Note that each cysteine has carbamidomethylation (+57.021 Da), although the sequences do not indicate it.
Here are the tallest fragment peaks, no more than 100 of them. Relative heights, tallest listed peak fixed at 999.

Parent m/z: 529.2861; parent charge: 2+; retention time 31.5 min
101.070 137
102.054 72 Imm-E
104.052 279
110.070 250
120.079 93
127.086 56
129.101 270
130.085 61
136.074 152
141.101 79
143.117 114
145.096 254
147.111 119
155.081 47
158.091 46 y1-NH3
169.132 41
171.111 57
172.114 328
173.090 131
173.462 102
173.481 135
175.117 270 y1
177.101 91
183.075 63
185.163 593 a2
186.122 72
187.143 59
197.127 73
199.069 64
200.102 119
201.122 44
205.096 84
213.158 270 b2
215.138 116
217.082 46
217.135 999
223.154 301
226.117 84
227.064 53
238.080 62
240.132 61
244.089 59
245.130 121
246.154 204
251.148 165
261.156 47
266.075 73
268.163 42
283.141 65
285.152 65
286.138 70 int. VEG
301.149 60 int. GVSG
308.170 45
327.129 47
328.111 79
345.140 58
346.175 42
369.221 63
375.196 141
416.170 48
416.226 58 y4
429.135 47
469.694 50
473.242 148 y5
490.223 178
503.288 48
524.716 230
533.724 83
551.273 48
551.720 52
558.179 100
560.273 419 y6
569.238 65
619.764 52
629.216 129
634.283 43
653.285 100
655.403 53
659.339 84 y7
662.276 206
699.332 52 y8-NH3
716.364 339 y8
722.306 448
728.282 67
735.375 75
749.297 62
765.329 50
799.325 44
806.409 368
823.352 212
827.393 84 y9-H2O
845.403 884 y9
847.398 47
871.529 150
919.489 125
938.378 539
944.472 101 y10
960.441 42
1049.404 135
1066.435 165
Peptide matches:
#1 IVEGVSGPGSR (confidence 99%)
Modifications: none
Theoretical neutral mass: 1056.5564 Da
Precursor mass error: +1.2 ppm
Explained intensity: 25%
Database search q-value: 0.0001
Observed mass: 1056.558 Da
Order taken from the database: P8-S10

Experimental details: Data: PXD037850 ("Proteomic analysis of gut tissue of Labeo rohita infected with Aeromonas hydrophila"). In terms of species, the sample is from Labeo rohita. Sample conditions: material: intestine tissue; treatment: vehicle (PBS injection); time: 48 hours post infection. The peptides result from digestion with trypsin. Mass spectrometer: Orbitrap Fusion. Fragmentation method: HCD.